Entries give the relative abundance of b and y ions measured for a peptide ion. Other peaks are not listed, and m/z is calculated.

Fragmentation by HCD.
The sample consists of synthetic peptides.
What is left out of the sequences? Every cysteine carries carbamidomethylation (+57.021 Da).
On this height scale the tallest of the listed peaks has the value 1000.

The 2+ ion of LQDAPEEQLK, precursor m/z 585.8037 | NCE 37
147.113(231)(y1) 242.150(530)(b2) 260.197(127)(y2)
357.177(474)(b3) 372.200(283)(y6++) 388.255(221)(y3)
428.214(31)(b4) 517.298(269)(y4) 646.341(129)(y5)
743.393(1000)(y6) 783.352(53)(b7) 814.430(371)(y7)
929.457(549)(y8)

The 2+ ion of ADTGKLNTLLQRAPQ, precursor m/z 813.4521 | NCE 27
147.076(56)(y1) 187.071(32)(b2) 244.129(646)(y2)
288.119(35)(b3) 315.166(109)(y3) 345.140(54)(b4)
471.267(267)(y4) 473.235(152)(b5) 514.293(40)(b10++)
586.320(297)(b6) 599.326(282)(y5) 641.385(124)(y11++)
656.373(108)(b12++) 669.896(161)(y12++) 691.891(321)(b13++)
700.362(112)(b7) 712.410(390)(y6) 720.420(1000)(y13++)
740.418(102)(b14++) 777.934(51)(y14++) 801.410(73)(b8)
825.494(247)(y7) 914.494(95)(b9) 926.542(232)(y8)
1027.578(74)(b10) 1040.585(549)(y9) 1153.669(487)(y10)
1155.637(63)(b11) 1281.764(23)(y11) 1311.738(59)(b12)
1338.785(29)(y12) 1382.775(246)(b13)

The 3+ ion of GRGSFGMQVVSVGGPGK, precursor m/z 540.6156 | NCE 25
147.113(11)(y1) 301.187(57)(y3) 347.160(148)(b7++)
350.703(115)(y8++) 358.208(82)(y4) 400.237(37)(y9++)
411.190(367)(b8++) 415.230(377)(y5) 460.724(390)(b9++)
464.267(43)(y10++) 505.252(51)(b5) 510.258(105)(b10++)
514.298(221)(y6) 553.774(60)(b11++) 562.273(226)(b6)
601.330(1000)(y7) 693.314(295)(b7) 700.399(936)(y8)
799.467(416)(y9) 821.372(561)(b8) 920.441(331)(b9)
927.526(69)(y10) 1019.509(26)(b10) 1106.541(10)(b11)

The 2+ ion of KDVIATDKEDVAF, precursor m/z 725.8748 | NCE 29
166.086(540)(y1) 237.123(251)(y2) 244.129(345)(b2)
343.198(313)(b3) 456.282(305)(b4) 527.319(197)(b5)
558.283(435)(b10++) 607.817(307)(b11++) 628.366(116)(b6)
643.335(1000)(b12++) 708.356(158)(y6) 743.393(164)(b7)
823.383(56)(y7) 924.431(164)(y8) 995.468(290)(y9)
1108.552(100)(y10) 1115.558(78)(b10) 1214.626(80)(b11)
1322.647(189)(y12)

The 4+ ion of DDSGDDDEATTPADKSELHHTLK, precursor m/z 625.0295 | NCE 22
147.113(22)(y1) 231.061(421)(b2) 260.197(19)(y2)
318.093(84)(b3) 374.727(13)(y6++) 375.115(26)(b4)
459.249(66)(y12+++) 490.142(29)(b5) 492.932(31)(y13+++)
498.303(11)(y4) 526.614(16)(y14+++) 546.812(14)(y9++)
550.293(38)(y15+++) 593.307(29)(y16+++) 631.650(54)(y17+++)
669.992(121)(y18+++) 688.370(294)(y12++) 708.334(167)(y19+++)
727.342(425)(y20+++) 738.894(90)(y13++) 756.352(1000)(y21+++)
784.335(19)(b22+++) 789.418(108)(y14++) 794.695(25)(y22+++)
824.936(87)(y15++) 889.458(24)(y16++) 1004.485(23)(y18++)

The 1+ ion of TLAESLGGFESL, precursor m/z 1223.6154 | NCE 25
215.139(36)(b2) 286.176(60)(b3) 348.177(50)(y3)
415.219(164)(b4) 495.245(48)(y4) 502.251(223)(b5)
609.288(444)(y6) 615.335(441)(b6) 672.356(351)(b7)
722.372(615)(y7) 729.378(462)(b8) 809.404(591)(y8)
876.446(798)(b9) 938.447(274)(y9) 1005.489(1000)(b10)
1009.484(422)(y10) 1092.521(522)(b11) 1122.568(23)(y11)

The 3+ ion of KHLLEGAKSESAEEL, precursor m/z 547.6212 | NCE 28
132.102(659)(y1) 190.126(16)(b3++) 261.145(78)(y2)
266.161(53)(b2) 379.245(65)(b3) 482.235(16)(y9++)
482.782(20)(b9++) 492.329(81)(b4) 547.304(473)(b10++)
590.820(72)(b11++) 626.338(398)(b12++) 690.859(906)(b13++)
749.430(92)(b7) 755.381(1000)(b14++) 877.525(28)(b8)

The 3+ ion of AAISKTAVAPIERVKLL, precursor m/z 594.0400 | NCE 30
132.102(249)(y1) 143.081(177)(b2) 245.186(300)(y2)
256.166(152)(b3) 314.729(36)(y5++) 343.198(238)(b4)
371.727(60)(b8++) 373.281(70)(y3) 407.245(49)(b9++)
455.771(42)(b10++) 471.293(141)(b5) 484.319(1000)(y8++)
519.837(277)(y9++) 569.371(74)(y10++) 572.340(115)(b6)
604.890(100)(y11++) 628.450(48)(y5) 643.377(267)(b7)
654.885(50)(b13++) 655.414(273)(y12++) 704.420(22)(b14++)
719.461(191)(y13++) 742.446(312)(b8) 757.493(204)(y6)
762.977(404)(y14++) 768.467(282)(b15++) 813.483(293)(b9)
819.519(163)(y15++) 825.009(80)(b16++) 855.038(28)(y16++)
870.577(132)(y7) 967.630(720)(y8) 1038.667(185)(y9)
1137.735(51)(y10) 1208.772(30)(y11) 1309.820(37)(y12)

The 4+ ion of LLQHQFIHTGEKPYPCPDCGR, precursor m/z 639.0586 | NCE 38
175.119(177)(y1) 227.175(144)(b2) 232.140(53)(y2)
302.629(87)(y5++) 355.234(37)(b3) 382.644(39)(y6++)
392.171(690)(y3) 431.171(234)(y7++) 492.293(43)(b4)
507.198(112)(y4) 509.285(25)(b8++) 512.702(30)(y8++)
559.809(33)(b9++) 604.251(1000)(y5) 620.352(94)(b5)
625.276(38)(y10++) 652.841(32)(b11++) 716.888(42)(b12++)
764.281(203)(y6) 767.420(154)(b6) 768.832(66)(y13++)
837.362(61)(y14++) 861.334(825)(y7) 880.504(52)(b7)
967.438(61)(y16++) 1024.397(113)(y8) 1121.450(397)(y9)
1249.545(34)(y10) 1435.609(35)(y12)

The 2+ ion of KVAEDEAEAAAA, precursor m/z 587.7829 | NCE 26
161.092(472)(y2) 228.171(10)(b2) 232.129(54)(y3)
299.208(13)(b3) 303.166(25)(y4) 372.182(19)(b7++)
428.250(42)(b4) 432.209(6)(y5) 436.703(211)(b8++)
472.222(864)(b9++) 507.741(447)(b10++) 543.259(96)(b11++)
672.320(44)(b6) 743.357(106)(b7) 872.400(433)(b8)
943.437(781)(b9) 1014.474(1000)(b10) 1085.511(38)(b11)